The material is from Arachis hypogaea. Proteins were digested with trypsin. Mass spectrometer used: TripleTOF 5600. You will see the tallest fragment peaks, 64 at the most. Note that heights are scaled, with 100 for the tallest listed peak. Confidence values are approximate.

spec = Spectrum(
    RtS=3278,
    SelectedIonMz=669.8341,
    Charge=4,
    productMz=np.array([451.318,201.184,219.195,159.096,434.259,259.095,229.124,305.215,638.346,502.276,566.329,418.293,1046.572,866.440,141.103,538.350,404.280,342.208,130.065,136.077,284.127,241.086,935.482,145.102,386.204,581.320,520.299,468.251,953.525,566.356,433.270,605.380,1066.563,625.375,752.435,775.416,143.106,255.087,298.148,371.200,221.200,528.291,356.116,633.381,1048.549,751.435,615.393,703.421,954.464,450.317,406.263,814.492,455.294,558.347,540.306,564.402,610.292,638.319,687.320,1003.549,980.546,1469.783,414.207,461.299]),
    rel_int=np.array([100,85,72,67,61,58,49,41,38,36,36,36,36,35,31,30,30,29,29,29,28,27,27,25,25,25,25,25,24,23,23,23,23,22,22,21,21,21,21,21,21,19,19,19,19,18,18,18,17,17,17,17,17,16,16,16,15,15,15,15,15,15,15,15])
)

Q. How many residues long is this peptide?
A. The peptide is 18 residues long.

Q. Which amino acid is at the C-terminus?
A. Residue: lysine (K).

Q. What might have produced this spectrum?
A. [iTRAQ8plex]-EFGIDSLIEEDLGSDWDK[iTRAQ8plex]
Chance of being right: 0.99

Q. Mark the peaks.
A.
451.318,y1 +K[iTRAQ8plex]
566.356,y2 +D
752.435,y3 +W
434.259,b1 +[iTRAQ8plex]-E
581.320,b2 +F
638.346,b3 +G
751.435,b4 +I
866.440,b5 +D
1066.563,b7 +SL
954.464,y14-H2O 2+
935.482,b6-H2O
1048.549,b7-H2O
406.263,a1
305.215,tag ion

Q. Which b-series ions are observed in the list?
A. b1, b2, b3, b4, b5 and b7.

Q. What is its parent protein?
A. Patellin-3 (Ahy_A03g015856, A0A445E1H1), residues 326 to 343.

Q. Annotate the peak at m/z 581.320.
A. What appears at m/z 581.320 is b2, namely the first 2 residues (EF), charge 1+.